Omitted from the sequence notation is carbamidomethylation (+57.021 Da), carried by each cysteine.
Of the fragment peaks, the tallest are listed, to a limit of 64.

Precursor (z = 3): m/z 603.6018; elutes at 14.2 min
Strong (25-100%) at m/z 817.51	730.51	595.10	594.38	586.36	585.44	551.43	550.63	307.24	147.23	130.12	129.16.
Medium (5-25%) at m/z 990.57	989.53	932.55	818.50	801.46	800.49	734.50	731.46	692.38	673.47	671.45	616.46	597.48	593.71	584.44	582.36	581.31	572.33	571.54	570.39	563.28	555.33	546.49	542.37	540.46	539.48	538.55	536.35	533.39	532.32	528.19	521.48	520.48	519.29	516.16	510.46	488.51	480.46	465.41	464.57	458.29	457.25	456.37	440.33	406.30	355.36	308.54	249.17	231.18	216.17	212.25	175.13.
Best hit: SGGKDSCQGDSGGPLVCK (99%)
Modified residues: only the fixed ones; Molecular formula: C70H117N23O29S2; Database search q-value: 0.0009; Protein: Peptidase S1 domain-containing protein (A0A913XZH5); Precursor neutral mass: 1807.784 Da; Order not fixed by the main ion series: S1-S6
Explained peaks:
- y1+, 147.23
- y2+, 307.24
- y3+, 406.30
- y4+, 519.29
- y5+, 616.46
- y6+, 673.47
- y7+, 730.51
- y8+, 817.51
- y9+, 932.55
- y10+, 989.53
- b6+, 532.32
- b7+, 692.38
- b13++, 597.48
- y1-H2O+, 129.16
- y8-NH3+, 800.49
- y7+ isotope, 731.46
- y8+ isotope, 818.50
- y10+ isotope, 990.57

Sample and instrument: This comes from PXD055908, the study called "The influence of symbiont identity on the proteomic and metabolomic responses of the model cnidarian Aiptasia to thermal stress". The sample derives from Exaiptasia diaphana. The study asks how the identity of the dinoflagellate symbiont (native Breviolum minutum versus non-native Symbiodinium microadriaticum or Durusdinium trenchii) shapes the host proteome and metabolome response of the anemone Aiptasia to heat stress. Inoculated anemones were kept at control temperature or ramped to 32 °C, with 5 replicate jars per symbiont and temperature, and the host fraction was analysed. The sample: material: host tissue fraction (symbionts removed). The protein sample was treated with trypsin for digestion. Fragmentation: HCD; instrument: Orbitrap Fusion Lumos. Fragment tolerance: 0.5 m/z.